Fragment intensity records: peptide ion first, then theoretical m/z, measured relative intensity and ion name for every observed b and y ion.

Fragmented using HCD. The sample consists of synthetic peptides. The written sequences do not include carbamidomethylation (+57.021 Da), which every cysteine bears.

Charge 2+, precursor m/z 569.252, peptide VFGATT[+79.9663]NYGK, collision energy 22
147.113 2% (y1), 204.134 3% (y2), 247.144 38% (b2), 304.166 8% (b3), 367.198 1% (y3), 375.203 4% (b4), 446.184 3% (y8 2+), 476.250 1% (b5), 481.241 2% (y4), 519.718 30% (y9 2+)
662.255 3% (y5), 763.302 10% (y6), 834.339 5% (y7), 891.361 100% (y8), 934.371 1% (b8), 1038.429 11% (y9)

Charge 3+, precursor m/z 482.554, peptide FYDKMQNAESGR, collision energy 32
175.119 18% (y1), 232.140 15% (y2), 311.139 15% (b2), 319.172 92% (y3), 407.184 11% (b6 2+), 426.166 10% (b3), 446.701 3% (y8 2+), 448.215 100% (y4), 464.205 3% (b7 2+), 499.724 1% (b8 2+)
510.748 67% (y9 2+), 519.252 74% (y5), 554.261 4% (b4), 568.262 94% (y10 2+), 633.295 76% (y6), 649.793 64% (y11 2+), 685.301 7% (b5), 761.354 75% (y7), 813.360 7% (b6), 892.394 86% (y8)
927.403 3% (b7), 1020.489 4% (y9)

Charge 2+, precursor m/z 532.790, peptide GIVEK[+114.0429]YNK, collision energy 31
147.113 10% (y1), 171.113 38% (b2), 261.156 12% (y2), 270.181 12% (b3), 399.224 5% (b4), 424.219 23% (y3), 447.738 26% (y6 2+), 641.362 2% (b5), 666.357 41% (y4), 795.400 76% (y5)
804.425 2% (b6), 894.468 100% (y6)

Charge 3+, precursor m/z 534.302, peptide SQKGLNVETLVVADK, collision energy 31
147.113 14% (y1), 216.098 19% (b2), 262.140 23% (y2), 266.160 2% (y5 2+), 314.674 11% (b6 2+), 322.703 3% (y6 2+), 333.177 51% (y3), 344.193 5% (b3), 364.208 13% (b7 2+), 373.226 3% (y7 2+)
401.214 3% (b4), 428.730 9% (b8 2+), 432.245 72% (y4), 479.254 11% (b9 2+), 514.298 14% (b5), 531.314 85% (y5), 535.796 3% (b10 2+), 628.341 61% (b6), 644.398 40% (y6), 693.404 12% (y13 2+)
727.410 35% (b7), 745.445 100% (y7), 874.488 38% (y8), 957.500 8% (b9), 973.556 3% (y9), 1070.584 4% (b10)

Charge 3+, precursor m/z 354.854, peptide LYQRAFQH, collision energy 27
156.077 100% (y1), 277.155 1% (b2), 284.135 2% (y2), 329.675 2% (y5 2+), 393.704 31% (y6 2+), 431.204 4% (y3), 475.236 73% (y7 2+), 502.241 5% (y4), 658.342 7% (y5), 786.401 5% (y6)

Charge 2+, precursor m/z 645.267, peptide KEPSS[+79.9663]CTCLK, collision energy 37
147.113 100% (y1), 258.145 67% (b2), 516.698 48% (y8 2+), 681.306 41% (y5)

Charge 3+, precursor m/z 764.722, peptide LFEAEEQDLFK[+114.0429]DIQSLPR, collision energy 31
175.119 8% (y1), 261.160 100% (b2), 272.172 100% (y2), 300.677 2% (y5 2+), 357.219 1% (y6 2+), 385.256 22% (y3), 390.202 33% (b3), 461.239 10% (b4), 472.288 63% (y4), 535.801 22% (y8 2+)
590.282 6% (b5), 600.346 77% (y5), 609.336 21% (y9 2+), 665.878 8% (y10 2+), 713.430 30% (y6), 719.325 4% (b6), 723.391 5% (y11 2+), 787.420 9% (y12 2+), 790.367 3% (b12 2+), 828.457 70% (y7)
847.383 3% (b7), 851.942 15% (y13 2+), 916.463 15% (y14 2+), 951.981 35% (y15 2+), 962.410 11% (b8), 1016.503 39% (y16 2+), 1070.595 33% (y8), 1075.494 5% (b9), 1090.037 12% (y17 2+), 1217.664 28% (y9)
1222.563 2% (b10), 1330.748 10% (y10), 1445.775 11% (y11), 1573.833 3% (y12), 1579.728 1% (b12)

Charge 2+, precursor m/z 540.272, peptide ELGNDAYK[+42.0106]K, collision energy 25
147.113 48% (y1), 243.134 20% (b2), 300.155 1% (b3), 317.218 36% (y2), 390.698 6% (y6 2+), 419.209 17% (y7 2+), 475.751 11% (y8 2+), 480.282 45% (y3), 551.319 42% (y4), 666.346 51% (y5)
780.389 12% (y6), 837.410 100% (y7), 933.431 1% (b8), 950.494 1% (y8)

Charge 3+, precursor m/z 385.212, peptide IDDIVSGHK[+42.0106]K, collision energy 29
147.113 4% (y1), 227.642 3% (y3 2+), 229.118 23% (b2), 256.153 1% (y4 2+), 299.669 7% (y5 2+), 317.218 29% (y2), 344.145 36% (b3), 349.203 13% (y6 2+), 405.745 7% (y7 2+), 454.277 14% (y3)
463.259 4% (y8 2+), 511.299 23% (y4), 520.772 10% (y9 2+), 598.331 100% (y5), 697.399 74% (y6), 810.483 5% (y7)